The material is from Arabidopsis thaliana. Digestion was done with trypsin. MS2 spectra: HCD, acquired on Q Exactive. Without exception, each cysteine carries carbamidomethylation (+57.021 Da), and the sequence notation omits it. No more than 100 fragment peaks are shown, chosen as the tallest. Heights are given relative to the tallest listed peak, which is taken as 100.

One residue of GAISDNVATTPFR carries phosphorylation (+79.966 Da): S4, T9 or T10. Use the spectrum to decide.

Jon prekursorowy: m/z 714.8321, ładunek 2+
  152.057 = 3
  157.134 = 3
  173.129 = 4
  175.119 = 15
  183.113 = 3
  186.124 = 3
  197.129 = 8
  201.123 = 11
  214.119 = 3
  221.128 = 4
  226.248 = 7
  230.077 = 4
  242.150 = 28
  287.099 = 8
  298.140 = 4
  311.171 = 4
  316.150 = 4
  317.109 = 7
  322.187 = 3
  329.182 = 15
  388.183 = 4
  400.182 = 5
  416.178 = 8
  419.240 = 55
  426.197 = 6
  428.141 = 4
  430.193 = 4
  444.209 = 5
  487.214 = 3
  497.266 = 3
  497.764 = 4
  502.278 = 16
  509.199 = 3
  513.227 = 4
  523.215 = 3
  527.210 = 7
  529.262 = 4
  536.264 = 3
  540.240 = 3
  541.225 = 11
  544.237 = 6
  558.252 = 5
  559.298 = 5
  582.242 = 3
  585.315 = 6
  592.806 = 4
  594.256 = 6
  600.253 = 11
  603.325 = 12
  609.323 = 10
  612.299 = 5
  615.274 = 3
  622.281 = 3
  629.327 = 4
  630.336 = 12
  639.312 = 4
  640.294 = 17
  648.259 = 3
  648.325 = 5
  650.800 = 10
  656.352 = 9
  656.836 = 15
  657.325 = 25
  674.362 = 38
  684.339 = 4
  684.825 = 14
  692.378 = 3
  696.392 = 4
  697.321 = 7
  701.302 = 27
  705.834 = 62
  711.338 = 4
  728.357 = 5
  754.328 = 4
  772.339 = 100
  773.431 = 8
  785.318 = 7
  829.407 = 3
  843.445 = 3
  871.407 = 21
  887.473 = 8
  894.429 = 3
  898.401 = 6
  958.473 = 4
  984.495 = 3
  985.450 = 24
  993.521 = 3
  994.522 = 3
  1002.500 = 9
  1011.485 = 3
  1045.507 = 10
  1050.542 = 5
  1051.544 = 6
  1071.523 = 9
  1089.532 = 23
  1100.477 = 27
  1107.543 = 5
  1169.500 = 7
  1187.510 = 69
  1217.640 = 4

T10 is the site: GAISDNVATT[+79.9663]PFR. Localization to T10 is in line with y4 at 600.253 and b9 at 829.407; localization to T9 is not. y5 at 701.302, y6 at 772.339 and y9 at 1100.477 can be matched with the modification on T10, but not with it on S4.

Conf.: almost certain, 99%
Fragment ions: y6 (772.339), y10 (1187.510), y3 (419.240), y6-H3PO4 (674.362), b3 (242.150), y9 (1100.477), y5 (701.302), b7 (657.325), y8 (985.450), y10-H3PO4 (1089.532), y7 (871.407), b7-NH3 (640.294), y4-H3PO4 (502.278), y1 (175.119), b4 (329.182), y5-H3PO4 (603.325), internal IS (201.123), y4 (600.253), b6-NH3 (541.225), y11(2+) (650.800), y9-H3PO4 (1002.500), internal SDNV (416.178), y8-H3PO4 (887.473), y7-H3PO4 (773.431), internal SDN (317.109), y10-H2O (1169.500), b5-H2O (426.197), y10(2+) (594.256), internal DNVA (400.182), b5 (444.209), b6 (558.252), b8 (728.357), y6-H2O (754.328), internal DN (230.077), a7 (629.327), b7-H2O (639.312), b4-H2O (311.171), internal ISD-H2O (298.140), internal ISD (316.150), b8-NH3 (711.338), internal IS-CO (173.129), internal ISDN (430.193), b9 (829.407), y4-H2O (582.242), internal IS-H2O (183.113), internal NV-CO (186.124), b6-H2O (540.240), internal NV (214.119), y2 (322.187)